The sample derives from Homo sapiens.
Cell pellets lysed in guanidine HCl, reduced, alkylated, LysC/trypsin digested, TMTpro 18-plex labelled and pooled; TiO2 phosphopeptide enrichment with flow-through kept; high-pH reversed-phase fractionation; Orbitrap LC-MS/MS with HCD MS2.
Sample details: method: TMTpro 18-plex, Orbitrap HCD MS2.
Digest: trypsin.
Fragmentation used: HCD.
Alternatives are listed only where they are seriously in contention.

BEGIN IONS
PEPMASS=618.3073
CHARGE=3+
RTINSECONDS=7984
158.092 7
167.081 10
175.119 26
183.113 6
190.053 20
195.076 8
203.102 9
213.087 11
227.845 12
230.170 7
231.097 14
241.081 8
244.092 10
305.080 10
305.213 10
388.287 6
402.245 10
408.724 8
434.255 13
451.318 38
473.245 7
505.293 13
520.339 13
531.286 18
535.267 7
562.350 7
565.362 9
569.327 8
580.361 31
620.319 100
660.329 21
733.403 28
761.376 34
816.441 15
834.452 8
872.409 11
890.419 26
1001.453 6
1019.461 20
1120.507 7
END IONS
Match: (tmtpro)-EADLTEETEENLR, 99%
Modifications: a TMTpro tag on the N-terminus
Calculated monoisotopic mass: 1851.9023 Da
Precursor error: -1.2 ppm
Intensity explained: 66%
From protein: LINE-1 type transposase domain-containing protein 1 (L1TD1, Q5T7N2)
Protein positions: 606-618
Precursor neutral mass: 1851.900 Da
Residues whose order the peaks leave open: N11-L12
Identified fragments: 175.119 [y1] | 402.245 [y3] | 531.286 [y4] | 660.329 [y5] | 761.376 [y6] | 890.419 [y7] | 1019.461 [y8] | 1120.507 [y9] | 434.255 [b1] | 505.293 [b2] | 620.319 [b3] | 733.403 [b4] | 834.452 [b5] | 158.092 [y1-NH3] | 872.409 [y7-H2O] | 1001.453 [y8-H2O] | 816.441 [b5-H2O] | 203.102 [internal-TE-CO] | 213.087 [internal-TE-H2O] | 231.097 [internal-TE] | 244.092 [internal-EN] | 305.213 [tag ion]